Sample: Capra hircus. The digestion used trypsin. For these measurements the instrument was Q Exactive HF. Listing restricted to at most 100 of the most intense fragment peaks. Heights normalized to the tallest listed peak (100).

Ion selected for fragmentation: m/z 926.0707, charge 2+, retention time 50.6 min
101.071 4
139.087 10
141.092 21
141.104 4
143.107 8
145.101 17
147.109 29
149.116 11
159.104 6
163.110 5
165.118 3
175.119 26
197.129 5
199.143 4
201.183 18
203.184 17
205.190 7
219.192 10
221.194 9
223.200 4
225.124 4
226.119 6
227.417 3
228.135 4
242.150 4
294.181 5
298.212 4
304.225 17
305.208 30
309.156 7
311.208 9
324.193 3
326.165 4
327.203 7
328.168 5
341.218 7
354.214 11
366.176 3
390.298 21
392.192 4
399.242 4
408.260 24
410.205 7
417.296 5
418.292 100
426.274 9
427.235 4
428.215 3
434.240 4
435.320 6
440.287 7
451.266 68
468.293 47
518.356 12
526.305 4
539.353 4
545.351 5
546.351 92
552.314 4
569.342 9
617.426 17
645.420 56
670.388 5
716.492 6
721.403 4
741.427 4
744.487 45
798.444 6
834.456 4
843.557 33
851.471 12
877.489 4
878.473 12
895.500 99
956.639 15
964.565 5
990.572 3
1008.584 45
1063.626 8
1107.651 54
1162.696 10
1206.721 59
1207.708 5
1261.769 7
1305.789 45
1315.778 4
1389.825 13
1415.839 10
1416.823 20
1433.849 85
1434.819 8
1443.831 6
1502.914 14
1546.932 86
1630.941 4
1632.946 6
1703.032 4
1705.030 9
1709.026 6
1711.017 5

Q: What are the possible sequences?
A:
  (itraq8)-IQVVVLPGATTPPVR, confident, 99%

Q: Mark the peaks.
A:
  101.071 immonium Q
  175.119 y(1)
  197.129 internal PV
  199.143 internal VV
  226.119 internal PGA
  228.135 internal QV
  294.181 internal PPV
  298.212 internal VVV
  327.203 internal QVV
  354.214 y(3)-NH3
  390.298 a(1)
  418.292 b(1)
  426.274 internal QVVV
  428.215 internal PGATT
  451.266 y(4)-NH3
  468.293 y(4)
  518.356 a(2)
  546.351 b(2)
  552.314 y(5)-NH3
  569.342 y(5)
  617.426 a(3)
  645.420 b(3)
  670.388 y(6)
  716.492 a(4)
  741.427 y(7)
  744.487 b(4)
  798.444 y(8)
  843.557 b(5)
  877.489 y(9)-H2O
  878.473 y(9)-NH3
  895.500 y(9)
  956.639 b(6)
  990.572 y(10)-H2O
  1008.584 y(10)
  1107.651 y(11)
  1206.721 y(12)
  1305.789 y(13)
  1415.839 y(14)-H2O
  1416.823 y(14)-NH3
  1433.849 y(14)